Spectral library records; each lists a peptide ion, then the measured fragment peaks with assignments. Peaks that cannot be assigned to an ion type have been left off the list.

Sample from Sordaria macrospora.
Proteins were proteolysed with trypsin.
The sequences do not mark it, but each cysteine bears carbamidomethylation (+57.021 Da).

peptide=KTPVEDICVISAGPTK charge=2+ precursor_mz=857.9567
129.10 = 540 [y1-H2O]
147.11 = 41 [y1]
169.13 = 286 [internal-PV-CO]
197.13 = 226 [internal-PV]
199.11 = 46 [internal-TP]
212.14 = 105 [b2-H2O]
230.15 = 162 [b2]
298.18 = 44 [internal-TPV]
326.17 = 162 [internal-PVE]
345.21 = 141 [y3]
402.23 = 255 [y4]
441.20 = 250 [internal-PVED]
473.27 = 152 [y5]
554.28 = 139 [internal-PVEDI]
560.30 = 419 [y6]
670.34 = 59 [b6]
673.38 = 247 [y7]
714.31 = 66 [internal-PVEDIC]
734.39 = 50 [b14 2+]
743.38 = 858 [y14 2+]
772.46 = 182 [y8]
784.90 = 55 [b15 2+]
793.91 = 133 [y15 2+]
848.95 = 229 [precursor-H2O 2+]
932.48 = 615 [y9]
1042.52 = 61 [b9]
1045.57 = 283 [y10]
1155.60 = 69 [b10]
1160.60 = 500 [y11]
1271.63 = 72 [y12-H2O]
1289.64 = 986 [y12]
1370.69 = 80 [b13]
1388.70 = 216 [y13]
1485.75 = 1000 [y14]
1586.80 = 133 [y15]
Conf.: 0.99

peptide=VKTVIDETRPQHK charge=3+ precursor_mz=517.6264
110.07 = 107 [immonium H]
129.10 = 1000 [y1-H2O]
130.09 = 52 [y1-NH3]
147.11 = 27 [y1]
228.17 = 106 [b2]
284.17 = 24 [y2]
358.16 = 19 [internal-IDE]
509.28 = 33 [y4]
562.30 = 31 [y9 2+]
611.82 = 40 [y10 2+]
662.35 = 102 [y11 2+]
766.42 = 34 [y6]
895.48 = 25 [y7]
993.48 = 25 [y8-NH3]
1010.50 = 209 [y8]
1123.58 = 133 [y9]
1305.68 = 97 [y11-H2O]
Conf.: 0.99